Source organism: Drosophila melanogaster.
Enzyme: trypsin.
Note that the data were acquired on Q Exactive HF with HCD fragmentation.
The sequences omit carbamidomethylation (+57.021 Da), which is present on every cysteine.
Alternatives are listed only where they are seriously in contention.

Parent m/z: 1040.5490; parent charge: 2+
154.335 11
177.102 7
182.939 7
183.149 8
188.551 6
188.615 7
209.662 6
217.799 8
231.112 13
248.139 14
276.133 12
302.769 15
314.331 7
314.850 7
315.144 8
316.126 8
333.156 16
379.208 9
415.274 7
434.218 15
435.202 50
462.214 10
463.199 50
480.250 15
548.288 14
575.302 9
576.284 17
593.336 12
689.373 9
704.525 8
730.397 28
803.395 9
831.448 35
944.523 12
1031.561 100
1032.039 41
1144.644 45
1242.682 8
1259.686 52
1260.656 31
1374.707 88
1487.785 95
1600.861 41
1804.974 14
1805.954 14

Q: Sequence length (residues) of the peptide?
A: Number of residues: 18.

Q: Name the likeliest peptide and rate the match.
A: QFGFILDDISLTHLTFGR
Confidence in the match: 0.99
Other candidates: nothing close

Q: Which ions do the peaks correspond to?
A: a2 at 248.139; b2 at 276.133; b3-H2O at 315.144; b3-NH3 at 316.126; b3 at 333.156; y3 at 379.208; b4-H2O at 462.214; b4-NH3 at 463.199; y4 at 480.250; b5-H2O at 575.302; b5-NH3 at 576.284; y5 at 593.336; b6-NH3 at 689.373; y6 at 730.397; b7-H2O at 803.395; y7 at 831.448; y8 at 944.523; y9 at 1031.561; parent-NH3++ at 1032.039; y10 at 1144.644; y11 at 1259.686; y12 at 1374.707; y13 at 1487.785; b14 at 1600.861; y16 at 1804.974